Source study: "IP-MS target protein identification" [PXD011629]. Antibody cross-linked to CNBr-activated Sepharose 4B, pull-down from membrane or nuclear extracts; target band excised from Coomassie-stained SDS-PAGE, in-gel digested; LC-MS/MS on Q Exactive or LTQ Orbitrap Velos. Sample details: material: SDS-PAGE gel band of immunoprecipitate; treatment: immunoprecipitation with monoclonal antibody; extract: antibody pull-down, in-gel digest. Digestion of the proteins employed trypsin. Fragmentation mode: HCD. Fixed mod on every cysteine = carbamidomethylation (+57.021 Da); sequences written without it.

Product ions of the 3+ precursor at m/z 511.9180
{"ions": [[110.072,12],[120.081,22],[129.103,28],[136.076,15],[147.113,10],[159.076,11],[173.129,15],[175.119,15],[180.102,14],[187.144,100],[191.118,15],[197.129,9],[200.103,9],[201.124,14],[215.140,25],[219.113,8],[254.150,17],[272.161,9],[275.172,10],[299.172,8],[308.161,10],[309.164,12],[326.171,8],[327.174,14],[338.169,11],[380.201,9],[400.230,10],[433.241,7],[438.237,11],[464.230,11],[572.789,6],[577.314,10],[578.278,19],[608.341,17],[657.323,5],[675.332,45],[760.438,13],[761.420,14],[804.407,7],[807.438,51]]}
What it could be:
1. ASLASLDSNPSTNEK (0.90)
Modified residues: none | Molecular formula: C62H104N18O27 | Theoretical neutral mass: 1532.7318 Da | Intensity explained: 24% | Backbone bonds with an ion: 5 of 14 | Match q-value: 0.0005 | Taxon: Homo sapiens | Neutral mass: 1532.732 Da
Annotated peaks: y1-H2O = 129.103, y1 = 147.113, b2 = 159.076, b3-H2O = 254.150, b3 = 272.161, y6^2 = 338.169, y5 = 578.278, y6-H2O = 657.323, y6 = 675.332
Likely interfering peptide: TIAQAVYGAK/2 at m/z 511.29, with b2 = 215.140, y3 = 275.172, y4 = 438.237, y6 = 608.341, y8 = 807.438